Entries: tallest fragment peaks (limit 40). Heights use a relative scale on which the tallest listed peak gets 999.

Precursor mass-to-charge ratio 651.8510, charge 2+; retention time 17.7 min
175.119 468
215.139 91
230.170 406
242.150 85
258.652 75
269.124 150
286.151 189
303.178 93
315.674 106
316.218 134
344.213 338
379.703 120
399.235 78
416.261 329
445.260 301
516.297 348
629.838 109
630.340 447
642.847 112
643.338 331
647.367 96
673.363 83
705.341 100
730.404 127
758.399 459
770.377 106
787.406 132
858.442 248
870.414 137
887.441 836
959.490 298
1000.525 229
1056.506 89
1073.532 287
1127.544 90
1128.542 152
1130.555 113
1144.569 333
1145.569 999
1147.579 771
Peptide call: (+229.16)-NTANQELQR
ID confidence: 99%
Could also be: n/a
Error: -1.2 ppm; Matched intensity: 63%; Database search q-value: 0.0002; Species: Mus musculus; Observed mass: 1301.687 Da; Peptide ends: one end was not made by the enzyme; Residues whose order the peaks leave open: none
Peak identities:
175.119 468 y1
215.139 91 n/a
230.170 406 tag ion
242.150 85 int LQ
258.652 75 n/a
269.124 150 n/a
286.151 189 y2-NH3
303.178 93 y2
315.674 106 n/a
316.218 134 a1
344.213 338 b1
379.703 120 n/a
399.235 78 y3-NH3
416.261 329 y3
445.260 301 b2
516.297 348 b3
629.838 109 n/a
630.340 447 b4
642.847 112 prec-H2O 2+
643.338 331 prec-NH3 2+
647.367 96 n/a
673.363 83 y5
705.341 100 n/a
730.404 127 a5
758.399 459 b5
770.377 106 y6-NH3
787.406 132 y6
858.442 248 y7
870.414 137 b6-NH3
887.441 836 b6
959.490 298 y8
1000.525 229 b7
1056.506 89 n/a
1073.532 287 n/a
1127.544 90 n/a
1128.542 152 n/a
1130.555 113 n/a
1144.569 333 n/a
1145.569 999 n/a
1147.579 771 n/a

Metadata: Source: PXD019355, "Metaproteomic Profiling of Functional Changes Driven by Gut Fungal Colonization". The sample material stems from Mus musculus. Jejunal tissue lysed by bead-beating, trypsin digested, TMT 6-plex labelled, C18 nanoLC 120 min gradient, Orbitrap Fusion Lumos with MS2 and MS3 (SPS) acquisition. Sample conditions: material: jejunal tissue. Cleavage enzyme: trypsin. Acquisition details: instrument Orbitrap Fusion Lumos, fragmentation HCD.